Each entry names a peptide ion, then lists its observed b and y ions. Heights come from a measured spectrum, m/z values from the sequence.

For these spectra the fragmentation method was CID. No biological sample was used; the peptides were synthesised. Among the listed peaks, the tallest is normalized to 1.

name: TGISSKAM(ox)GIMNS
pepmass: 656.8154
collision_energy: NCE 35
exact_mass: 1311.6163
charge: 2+
mz_array: [220.093,272.160,351.133,359.193,425.210,446.225,464.217,477.723,481.752,521.239,547.273,574.320,577.781,604.294,606.292,645.357,668.274,739.311,792.392,849.413,867.406,954.438,962.498,1041.470,1093.538]
intensity_array: [0.080,0.060,0.320,0.120,0.020,0.060,0.050,0.050,0.090,0.180,0.170,0.120,0.210,0.780,0.050,0.100,0.060,0.120,0.370,0.070,0.100,0.190,1.000,0.380,0.500]
assignment: ["y2","b3","y3","b4","b9²⁺","b5","y4","y9²⁺","b10²⁺","y5","b11²⁺","b6","y11²⁺","b12²⁺","y12²⁺","b7","y6","y7","b8","b9","y8","y9","b10","y10","b11"]

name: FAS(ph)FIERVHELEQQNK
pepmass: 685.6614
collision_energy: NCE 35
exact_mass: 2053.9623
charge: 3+
mz_array: [219.113,261.156,380.203,386.111,389.214,444.725,466.207,513.254,515.742,517.273,533.180,562.788,584.271,640.839,646.315,648.792,705.334,759.400,761.902,769.856,775.306,833.885,835.436,888.442,897.914,918.936,931.407,954.454,954.936,1025.501,1030.476,1124.569,1167.535]
intensity_array: [0.090,0.060,0.020,0.090,0.040,0.030,0.080,0.260,0.040,0.180,0.030,0.120,0.250,0.780,0.290,0.490,0.470,0.500,0.540,0.190,0.050,0.100,1.000,0.470,0.180,0.370,0.060,0.040,0.230,0.080,0.110,0.040,0.030]
assignment: ["b2","y2","y6²⁺","b3","y3","y7²⁺","b7²⁺","y8²⁺","b8²⁺","y4","b4","y9²⁺","b9²⁺","y10²⁺","y5","b10²⁺","b11²⁺","y6","y12²⁺","b12²⁺","b6","b13²⁺","y13²⁺","y7","b14²⁺","y14²⁺","b7","y15²⁺","b15²⁺","y8","b8","y9","b9"]

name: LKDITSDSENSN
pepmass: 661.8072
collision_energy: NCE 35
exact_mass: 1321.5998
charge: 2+
mz_array: [242.186,329.692,334.136,357.213,463.178,470.297,550.210,552.264,571.345,595.780,605.265,752.269,773.404,853.317,860.436,966.401,989.479,1081.428,1103.521,1190.554]
intensity_array: [0.192,0.077,0.115,0.192,0.077,0.539,0.231,0.115,0.692,0.885,0.346,0.577,0.539,1.000,0.231,0.077,0.385,0.269,0.461,0.154]
assignment: ["b2","b6²⁺","y3","b3","y4","b4","y5","b10²⁺","b5","b11²⁺","y11²⁺","y7","b7","y8","b8","y9","b9","y10","b10","b11"]

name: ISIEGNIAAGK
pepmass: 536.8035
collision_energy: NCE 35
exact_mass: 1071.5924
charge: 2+
mz_array: [201.123,204.134,230.150,275.171,314.207,346.208,380.203,436.745,443.250,459.293,480.261,500.271,573.336,614.314,630.357,727.398,759.400,798.436,869.473,872.484,926.494,959.516]
intensity_array: [0.360,0.090,0.020,0.130,0.030,0.150,0.010,1.000,0.220,0.070,0.100,0.030,0.080,0.030,0.850,0.040,0.780,0.040,0.070,0.670,0.020,0.220]
assignment: ["b2","y2","y5²⁺","y3","b3","y4","y8²⁺","y9²⁺","b4","y5","y10²⁺","b5","y6","b6","y7","b7","y8","b8","b9","y9","b10","y10"]

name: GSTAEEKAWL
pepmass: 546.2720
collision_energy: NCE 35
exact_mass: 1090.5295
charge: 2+
mz_array: [317.146,318.181,387.685,389.218,446.188,474.245,480.725,517.313,575.231,646.356,703.326,774.363,775.398,846.436,947.483,960.442]
intensity_array: [0.057,0.241,0.034,0.034,0.069,0.207,1.000,0.149,0.057,0.230,0.080,0.402,0.414,0.115,0.011,0.598]
assignment: ["b4","y2","b8²⁺","y3","b5","y8²⁺","b9²⁺","y4","b6","y5","b7","b8","y6","y7","y8","b9"]

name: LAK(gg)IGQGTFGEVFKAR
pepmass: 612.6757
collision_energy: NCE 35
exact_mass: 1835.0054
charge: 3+
mz_array: [246.156,310.698,374.251,375.219,403.730,427.266,477.264,521.319,527.788,540.350,556.298,597.372,620.388,648.838,705.380,725.430,731.888,749.430,782.452,795.936,806.452,826.449,831.454,861.968,883.500,953.520,1111.589]
intensity_array: [0.020,0.010,0.030,0.010,0.030,0.290,0.050,0.080,0.070,0.170,0.100,0.030,0.060,1.000,0.590,0.020,0.010,0.020,0.020,0.010,0.080,0.190,0.010,0.060,0.010,0.030,0.010]
assignment: ["y2","y5²⁺","y3","y6²⁺","y7²⁺","b3","y8²⁺","y4","y9²⁺","b4","y10²⁺","b5","y5","y12²⁺","y13²⁺","b6","b13²⁺","y6","b7","b14²⁺","y7","y14²⁺","b15²⁺","y15²⁺","b8","y8","y10"]

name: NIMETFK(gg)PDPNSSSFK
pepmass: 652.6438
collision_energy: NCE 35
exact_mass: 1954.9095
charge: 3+
mz_array: [228.134,234.626,294.181,359.175,381.213,383.690,441.204,468.245,488.217,489.739,538.266,555.277,589.265,595.779,610.799,644.306,669.320,684.333,701.327,734.857,736.333,744.843,766.373,788.359,799.378,831.875,864.898,881.400,905.409,921.441,978.471,1075.524,1190.551,1220.591]
intensity_array: [0.370,0.020,0.020,0.150,0.020,0.350,0.030,0.030,0.140,0.790,0.090,0.070,0.140,0.210,0.390,0.550,0.050,0.280,0.060,0.250,0.200,0.360,0.480,0.040,0.910,0.030,0.020,0.050,0.040,0.040,1.000,0.030,0.040,0.030]
assignment: ["b2","y4²⁺","y2","b3","y3","y7²⁺","y8²⁺","y4","b4","b7²⁺","b8²⁺","y5","b5","b9²⁺","y10²⁺","b10²⁺","y6","y11²⁺","b11²⁺","y12²⁺","b6","b12²⁺","y7","b13²⁺","y13²⁺","b14²⁺","y14²⁺","y8","b15²⁺","y15²⁺","b7","b8","b9","y10"]

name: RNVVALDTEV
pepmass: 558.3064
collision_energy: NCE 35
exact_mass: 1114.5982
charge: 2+
mz_array: [247.129,271.151,327.208,348.177,370.220,384.722,435.246,463.203,469.288,499.767,540.325,576.288,647.325,653.409,746.393,768.436,845.461,869.484,998.527]
intensity_array: [0.052,0.010,0.021,0.073,0.062,0.021,0.125,0.323,0.260,1.000,0.396,0.094,0.156,0.562,0.042,0.198,0.010,0.188,0.177]
assignment: ["y2","b2","b6²⁺","y3","b3","b7²⁺","b8²⁺","y4","b4","b9²⁺","b5","y5","y6","b6","y7","b7","y8","b8","b9"]

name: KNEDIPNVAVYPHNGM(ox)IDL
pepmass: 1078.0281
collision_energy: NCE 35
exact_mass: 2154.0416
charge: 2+
mz_array: [372.188,487.215,564.270,600.299,678.313,739.375,778.382,796.397,811.394,815.372,824.908,834.924,892.438,898.425,910.463,912.424,954.967,981.500,1012.481,1013.981,1080.568,1174.556,1243.632,1245.593,1340.684,1344.662,1458.705,1477.743,1555.757,1591.786,1668.841,1783.868]
intensity_array: [0.023,0.151,0.012,0.360,0.047,0.012,0.023,0.035,0.047,0.407,0.023,0.023,0.023,0.070,0.314,1.000,0.151,0.198,0.616,0.140,0.070,0.151,0.802,0.477,0.023,0.047,0.023,0.093,0.698,0.035,0.128,0.023]
assignment: ["b3","b4","y5","b5","y6","b13²⁺","y14²⁺","b14²⁺","b7","y7","b15²⁺","y15²⁺","y16²⁺","b16²⁺","b8","y8","b17²⁺","b9","b18²⁺","y18²⁺","b10","y10","b11","y11","b12","y12","y13","b13","y14","b14","y15","y16"]

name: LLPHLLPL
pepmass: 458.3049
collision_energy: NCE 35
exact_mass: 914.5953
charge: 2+
mz_array: [132.102,227.175,229.155,324.228,342.239,344.231,345.221,392.758,401.763,574.371,592.382,687.455,689.434,784.508,802.519]
intensity_array: [0.030,0.270,0.100,0.010,0.070,0.020,0.120,0.440,1.000,0.070,0.010,0.130,0.830,0.280,0.030]
assignment: ["y1","b2","y2","b3","y3","b6²⁺","y6²⁺","b7²⁺","y7²⁺","b5","y5","b6","y6","b7","y7"]